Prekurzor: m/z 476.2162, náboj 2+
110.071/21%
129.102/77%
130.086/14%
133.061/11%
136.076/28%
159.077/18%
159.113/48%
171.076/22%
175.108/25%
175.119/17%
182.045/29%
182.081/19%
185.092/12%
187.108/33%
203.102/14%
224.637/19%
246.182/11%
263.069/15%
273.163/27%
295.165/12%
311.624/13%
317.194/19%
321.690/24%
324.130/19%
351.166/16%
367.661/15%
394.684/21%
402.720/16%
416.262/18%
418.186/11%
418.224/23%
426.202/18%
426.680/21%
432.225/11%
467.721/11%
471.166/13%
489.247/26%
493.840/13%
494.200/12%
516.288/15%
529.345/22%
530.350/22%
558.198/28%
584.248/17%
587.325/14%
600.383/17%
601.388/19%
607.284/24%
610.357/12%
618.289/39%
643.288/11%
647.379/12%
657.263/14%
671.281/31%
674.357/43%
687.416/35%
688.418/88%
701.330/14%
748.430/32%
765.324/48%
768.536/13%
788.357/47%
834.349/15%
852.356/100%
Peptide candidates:
1. VSM[Oxidation]EGHLY (high)
PTMs: oxidation on M3; Monoisotopic mass: 950.4168 Da; Intensity explained: 36%; Bond coverage: 7 of 7; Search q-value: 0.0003; Protein: Transport and Golgi organization protein 2 homolog (TANGO2, Q6ICL3); Location: 109-116
What each peak is: 110.071 = immonium H, 136.076 = immonium Y, 159.113 = a2, 182.081 = y1, 187.108 = b2, 295.165 = y2, 324.130 = internal EGH, 394.684 = y7-CH4SO^2, 426.680 = y7^2, 432.225 = y3, 471.166 = internal M[Oxidation]EGH, 489.247 = y4, 618.289 = y5, 657.263 = b6, 701.330 = y6-CH4SO, 765.324 = y6, 788.357 = y7-CH4SO, 834.349 = y7-H2O, 852.356 = y7
Looks chimeric with: DM[Oxidation]SALVAAR, charge 2, m/z 475.24; its peaks: 175.119 = y1, 263.069 = b2, 317.194 = y3, 416.262 = y4, 529.345 = y5, 600.383 = y6, 687.416 = y7

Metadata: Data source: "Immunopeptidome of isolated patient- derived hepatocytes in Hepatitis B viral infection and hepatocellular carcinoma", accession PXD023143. The specimen is from Homo sapiens. The sample: extract: HLA-I bound peptides (immunoprecipitation). These are peptides measured without any protease digest. Spectra from Orbitrap Fusion Lumos, fragmentation method HCD.